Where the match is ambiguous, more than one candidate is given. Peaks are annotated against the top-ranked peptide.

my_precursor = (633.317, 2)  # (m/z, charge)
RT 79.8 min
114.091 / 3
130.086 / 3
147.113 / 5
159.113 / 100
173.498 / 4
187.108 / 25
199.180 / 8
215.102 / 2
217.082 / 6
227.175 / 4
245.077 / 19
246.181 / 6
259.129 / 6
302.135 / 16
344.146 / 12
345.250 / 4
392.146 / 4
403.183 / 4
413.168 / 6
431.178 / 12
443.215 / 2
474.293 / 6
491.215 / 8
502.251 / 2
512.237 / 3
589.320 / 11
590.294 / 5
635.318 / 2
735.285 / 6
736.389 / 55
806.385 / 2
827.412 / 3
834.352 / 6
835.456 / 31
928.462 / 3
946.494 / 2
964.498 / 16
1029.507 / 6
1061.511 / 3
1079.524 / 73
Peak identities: 147.113 y1, 246.181 y2, 345.250 y3, 474.293 y4, 589.320 y5, 736.389 y6, 835.456 y7, 964.498 y8, 1079.524 y9, 187.108 b2, 302.135 b3, 431.178 b4, 130.086 y1-NH3, 946.494 y8-H2O, 1061.511 y9-H2O, 413.168 b4-H2O, 512.237 b5-H2O, 159.113 a2, 403.183 a4, 215.102 internal-VD, 217.082 internal-DE-CO, 245.077 internal-DE, 344.146 internal-VDE, 392.146 internal-FDE, 443.215 internal-VDEV, 491.215 internal-DEVF
Candidate: SVDEVFDEVVK (0.99)
Modified residues: none | Molecular formula: C56H88N12O21 | Calculated mass: 1264.6187 Da | Explained intensity: 88% | Backbone bonds with an ion: 9 of 10 | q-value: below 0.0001 | Neutral mass: 1264.619 Da

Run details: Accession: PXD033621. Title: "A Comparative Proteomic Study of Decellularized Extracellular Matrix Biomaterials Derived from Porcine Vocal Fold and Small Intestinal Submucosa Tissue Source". Source species: Sus scrofa. The sample: material: vocal fold; treatment: decellularized. Peptides were produced with trypsin as the protease. Instrument of acquisition: Orbitrap Fusion.